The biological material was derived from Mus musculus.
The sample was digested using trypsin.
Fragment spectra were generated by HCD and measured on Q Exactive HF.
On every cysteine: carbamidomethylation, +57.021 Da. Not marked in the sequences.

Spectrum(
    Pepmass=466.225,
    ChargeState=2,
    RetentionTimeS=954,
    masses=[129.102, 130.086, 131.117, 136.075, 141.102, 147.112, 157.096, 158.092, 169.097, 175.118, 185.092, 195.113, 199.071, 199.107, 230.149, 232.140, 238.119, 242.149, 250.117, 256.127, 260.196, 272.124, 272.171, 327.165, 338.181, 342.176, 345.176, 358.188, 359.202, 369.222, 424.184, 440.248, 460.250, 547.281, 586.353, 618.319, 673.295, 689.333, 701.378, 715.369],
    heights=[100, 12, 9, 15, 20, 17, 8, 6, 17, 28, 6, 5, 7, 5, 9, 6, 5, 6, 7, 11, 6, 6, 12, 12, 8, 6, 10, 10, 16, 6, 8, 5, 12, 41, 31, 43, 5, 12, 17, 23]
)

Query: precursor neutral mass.
In daltons, 930.435, from (m/z − 1.00728) × 2.

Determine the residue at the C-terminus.
Arginine, R.

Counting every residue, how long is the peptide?
9 residues in total.

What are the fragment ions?
175.12 → y1+
359.20 → y3+
460.25 → y4+
547.28 → y5+
618.32 → y6+
715.37 → y7+
358.19 → y7++
158.09 → y1-NH3+
342.18 → y3-NH3+
199.07 → b2-H2O+
238.12 → internal-SPA-H2O
256.13 → internal-SPA

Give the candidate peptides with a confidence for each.
1. [Acetyl]-SSPASTPSR 99%

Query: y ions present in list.
y1, y3, y4, y5, y6 and y7.

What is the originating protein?
DNA replication licensing factor MCM4 (Mcm4, P49717), residues 2 to 10; number of other genes with the same peptide: 1.

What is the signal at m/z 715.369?
m/z 715.369, ion y7+, the last 7 residues (PASTPSR), charge 1+.